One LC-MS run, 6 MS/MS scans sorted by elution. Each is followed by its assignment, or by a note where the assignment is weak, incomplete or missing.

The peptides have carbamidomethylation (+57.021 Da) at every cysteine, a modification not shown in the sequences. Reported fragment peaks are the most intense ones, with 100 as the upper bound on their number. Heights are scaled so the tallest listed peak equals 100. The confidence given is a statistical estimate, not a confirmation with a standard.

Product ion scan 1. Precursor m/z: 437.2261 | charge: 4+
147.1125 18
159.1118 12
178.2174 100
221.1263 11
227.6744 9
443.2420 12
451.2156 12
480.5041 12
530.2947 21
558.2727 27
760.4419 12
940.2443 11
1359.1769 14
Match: KWQDEDGK(+114.04)KQLEK
Estimated probability: 45%
Not ruled out: KWQDEDGKK(+114.04)QLEK, 45%
Positional isomers that this scan does not fully resolve.
Measured neutral mass: 1744.875 Da
Fragment assignments (first sequence): 147.11 (y1), 443.24 (b3), 530.29 (y8++), 558.27 (b4)

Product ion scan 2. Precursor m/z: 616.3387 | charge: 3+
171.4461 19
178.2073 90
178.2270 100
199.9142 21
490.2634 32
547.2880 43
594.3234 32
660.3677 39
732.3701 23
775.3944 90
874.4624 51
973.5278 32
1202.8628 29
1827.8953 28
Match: K(+114.04)TKPYIQVDIGGGQTK
Estimated probability: 55%
Not ruled out: KTK(+114.04)PYIQVDIGGGQTK, 30%
Positional isomers that this scan does not fully resolve.
Measured neutral mass: 1845.994 Da
Fragment assignments (first sequence): 490.26 (y5), 547.29 (y6), 594.32 (b9++), 660.37 (y7), 775.39 (y8), 874.46 (y9)

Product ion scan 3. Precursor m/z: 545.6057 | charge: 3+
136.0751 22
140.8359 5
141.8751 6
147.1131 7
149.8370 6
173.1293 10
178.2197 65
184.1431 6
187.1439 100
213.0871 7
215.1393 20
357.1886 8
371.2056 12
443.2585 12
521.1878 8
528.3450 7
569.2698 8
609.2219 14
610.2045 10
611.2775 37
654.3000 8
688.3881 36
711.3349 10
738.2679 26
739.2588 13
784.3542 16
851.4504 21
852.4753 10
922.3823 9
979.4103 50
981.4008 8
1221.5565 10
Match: K(+114.04)NPDSQYGELIEK
Estimated probability: 90%
Matched intensity: 20%
Measured neutral mass: 1633.795 Da
Fragment assignments: 136.08 (Y immonium), 147.11 (y1), 357.19 (b2), 569.27 (b4), 688.39 (y6), 784.35 (b6), 851.45 (y7)

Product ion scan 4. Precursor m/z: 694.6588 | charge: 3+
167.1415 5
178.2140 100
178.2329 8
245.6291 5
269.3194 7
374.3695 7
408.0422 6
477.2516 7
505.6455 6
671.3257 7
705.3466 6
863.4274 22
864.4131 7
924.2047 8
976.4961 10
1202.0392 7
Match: EAMNSICQTALSADGK(+114.04)GSK
Estimated probability: 55%
Not ruled out: EAMNSICQTALSADGKGSK(+114.04), 5%; something else, 40%
Positional isomers that this scan does not fully resolve.
Measured neutral mass: 2080.955 Da
Fragment assignments (first sequence): 705.35 (y6), 863.43 (y8), 976.50 (y9)

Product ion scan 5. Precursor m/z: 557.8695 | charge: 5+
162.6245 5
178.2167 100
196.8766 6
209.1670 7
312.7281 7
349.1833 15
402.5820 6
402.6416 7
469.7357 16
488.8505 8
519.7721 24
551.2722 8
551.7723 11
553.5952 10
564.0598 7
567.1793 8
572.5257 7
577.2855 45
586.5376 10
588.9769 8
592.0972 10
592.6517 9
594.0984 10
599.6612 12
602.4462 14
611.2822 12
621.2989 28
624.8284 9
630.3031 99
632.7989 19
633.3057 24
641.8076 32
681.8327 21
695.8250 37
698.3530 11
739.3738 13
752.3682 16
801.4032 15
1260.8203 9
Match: RGQTCVVHYTGMLEDGK(+114.04)KFDSSR
Estimated probability: 95%
Matched intensity: 58%
Measured neutral mass: 2784.311 Da
Fragment assignments: 349.18 (y3), 469.74 (b8++), 519.77 (y8++), 551.27 (b9++), 577.29 (y9++), 611.28 (y5), 621.30 (b11-H2O++), 630.30 (b11++), 632.80 (y10-H2O++), 633.31 (y10-H2O++ M+1), 641.81 (y10++), 695.83 (b12++), 698.35 (y11++), 739.37 (y6), 752.37 (b13++), 801.40 (b7)

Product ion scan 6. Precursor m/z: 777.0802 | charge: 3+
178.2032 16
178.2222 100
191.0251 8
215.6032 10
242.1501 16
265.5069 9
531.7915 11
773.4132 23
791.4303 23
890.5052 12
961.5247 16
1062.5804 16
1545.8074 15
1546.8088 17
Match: AGLLTEQAPGDTLTAVESK(+114.04)VSK
Estimated probability: 85%
Not ruled out: something else, 15%
Matched intensity: 51%
Measured neutral mass: 2328.219 Da
Fragment assignments: 242.15 (b3), 531.79 (y9++), 773.41 (y14++), 791.43 (y6), 890.51 (y7), 961.52 (y8), 1062.58 (y9), 1545.81 (y14), 1546.81 (y14 M+1)

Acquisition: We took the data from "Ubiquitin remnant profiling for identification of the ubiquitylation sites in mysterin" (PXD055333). Source organism: Homo sapiens. HEK293T lysates trypsin-digested; K-ε-GG ubiquitin remnant peptides enriched (PTMScan kit); EASY-nLC 1200 C18 120-min gradient; Orbitrap Fusion Lumos DDA, HCD 30%. Experimental condition: strain: HEK293T; material: cells; extract: K-ε-GG ubiquitin remnant peptide enrichment. Proteins were cut into peptides with trypsin. Setup: Orbitrap Fusion Lumos, HCD.